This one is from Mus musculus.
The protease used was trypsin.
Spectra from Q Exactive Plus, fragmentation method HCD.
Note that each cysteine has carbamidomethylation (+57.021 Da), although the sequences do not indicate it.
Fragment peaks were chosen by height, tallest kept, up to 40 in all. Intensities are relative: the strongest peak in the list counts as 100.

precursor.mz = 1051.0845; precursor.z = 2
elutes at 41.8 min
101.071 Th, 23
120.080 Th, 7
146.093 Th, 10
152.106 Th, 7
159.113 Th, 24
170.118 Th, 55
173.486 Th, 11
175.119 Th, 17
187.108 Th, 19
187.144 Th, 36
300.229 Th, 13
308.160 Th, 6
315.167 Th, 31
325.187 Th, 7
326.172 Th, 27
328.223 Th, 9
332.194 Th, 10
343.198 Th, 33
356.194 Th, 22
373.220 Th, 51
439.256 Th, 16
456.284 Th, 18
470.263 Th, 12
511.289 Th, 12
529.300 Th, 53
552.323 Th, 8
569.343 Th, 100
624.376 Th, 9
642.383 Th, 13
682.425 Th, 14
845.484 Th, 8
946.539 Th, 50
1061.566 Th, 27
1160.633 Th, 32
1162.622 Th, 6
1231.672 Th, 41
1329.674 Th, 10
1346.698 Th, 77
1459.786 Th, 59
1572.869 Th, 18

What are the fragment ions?
569.343 (y5) | 1346.698 (y12) | 1459.786 (y13) | 529.300 (b4) | 373.220 (y3) | 946.539 (y8) | 1231.672 (y11) | 343.198 (QK(hib) internal) | 1160.633 (y10) | 315.167 (b3) | 1061.566 (y9) | 159.113 (a2) | 101.071 (imm Q) | 356.194 (y3-NH3) | 187.108 (b2) | 1572.869 (y14) | 456.284 (QK(hib)L internal) | 175.119 (y1) | 682.425 (y6) | 300.229 (K(hib)L-CO internal) | 642.383 (b5) | 511.289 (b4-H2O) | 1329.674 (y12-NH3) | 328.223 (K(hib)L internal) | 624.376 (b5-H2O) | 845.484 (y7)

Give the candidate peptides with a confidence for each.
SVQK(hib)LLDAVDTYIPVPTR 0.90

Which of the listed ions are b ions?
b2, b3, b4 and b5.